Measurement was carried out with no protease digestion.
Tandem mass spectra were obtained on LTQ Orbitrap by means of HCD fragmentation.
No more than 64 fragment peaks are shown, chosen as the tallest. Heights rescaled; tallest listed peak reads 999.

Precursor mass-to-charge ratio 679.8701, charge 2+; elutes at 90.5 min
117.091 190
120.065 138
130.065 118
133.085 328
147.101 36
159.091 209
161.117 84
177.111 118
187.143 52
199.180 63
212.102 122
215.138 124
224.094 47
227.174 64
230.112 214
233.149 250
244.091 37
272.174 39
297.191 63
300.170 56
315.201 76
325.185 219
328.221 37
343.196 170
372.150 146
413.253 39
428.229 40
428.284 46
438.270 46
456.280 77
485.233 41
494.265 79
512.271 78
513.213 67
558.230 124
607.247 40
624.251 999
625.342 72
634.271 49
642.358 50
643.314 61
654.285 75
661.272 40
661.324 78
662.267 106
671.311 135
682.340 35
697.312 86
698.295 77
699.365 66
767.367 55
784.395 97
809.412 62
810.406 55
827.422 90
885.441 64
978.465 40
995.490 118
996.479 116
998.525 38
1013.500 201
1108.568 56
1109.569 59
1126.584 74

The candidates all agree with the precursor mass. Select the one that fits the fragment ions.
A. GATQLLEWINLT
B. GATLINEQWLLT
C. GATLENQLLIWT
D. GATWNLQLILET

B fits best. Compare the matched b and y ions: 4 for A, 9 for B, 4 for C and 3 for D.

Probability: 99%
Labelled peaks:
ion	m/z
y1	120.065
y2	233.149
b3	230.112
b4	343.196
b5	456.280
b7	699.365
b8	827.422
b9	1013.500
b10	1126.584
y2-H2O	215.138
y3-H2O	328.221
y5-H2O	642.358
y7-H2O	885.441
y8-H2O	998.525
b3-H2O	212.102
b4-H2O	325.185
b5-H2O	438.270
b7-NH3	682.340
b8-H2O	809.412
b9-H2O	995.490
b9-NH3	996.479
b10-H2O	1108.568
a4	315.201
a5	428.284
int(NEQ)	372.150
int(WLL)	413.253
int(QWL)	428.229
int(INEQ)	485.233
int(NEQW)	558.230
imm W	159.091
b10-H2O 13C	1109.569